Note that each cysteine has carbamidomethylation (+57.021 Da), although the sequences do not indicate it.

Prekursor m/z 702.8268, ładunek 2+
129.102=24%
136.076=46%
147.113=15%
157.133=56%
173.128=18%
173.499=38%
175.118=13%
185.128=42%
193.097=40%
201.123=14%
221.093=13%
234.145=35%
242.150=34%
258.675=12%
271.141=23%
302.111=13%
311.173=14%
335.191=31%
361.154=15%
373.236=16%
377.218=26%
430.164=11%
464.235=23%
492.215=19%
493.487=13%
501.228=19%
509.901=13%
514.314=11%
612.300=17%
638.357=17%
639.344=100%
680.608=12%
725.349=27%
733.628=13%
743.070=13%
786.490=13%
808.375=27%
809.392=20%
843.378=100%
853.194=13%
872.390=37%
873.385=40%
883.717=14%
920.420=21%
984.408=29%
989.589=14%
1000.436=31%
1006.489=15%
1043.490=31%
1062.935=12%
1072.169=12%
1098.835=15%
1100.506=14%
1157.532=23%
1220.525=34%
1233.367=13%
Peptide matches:
1) LAGYQM[+15.9949]NFETSK	0.99
Formula: C61H93N15O21S; Precursor mass error: -0.0 ppm; Share of listed intensity explained: 33%; Bond coverage: 9 of 11; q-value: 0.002; Measured neutral mass: 1403.639 Da; Specificity: one end was not made by the enzyme; Order not shown by the fragments: L1-A2, N7-F8
Marked peaks:
- y1, 147.113
- y2, 234.145
- y3, 335.191
- y4, 464.235
- y6, 725.349
- y7, 872.390
- y8, 1000.436
- y10, 1220.525
- b2, 185.128
- b3, 242.150
- y1-H2O, 129.102
- y8-NH3^2, 492.215
- a2, 157.133
- Imm-Y, 136.076

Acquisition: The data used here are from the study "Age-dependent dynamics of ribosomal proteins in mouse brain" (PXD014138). The sample is from Mus musculus. The digest was prepared with trypsin. Tandem mass spectra were obtained on Orbitrap Fusion.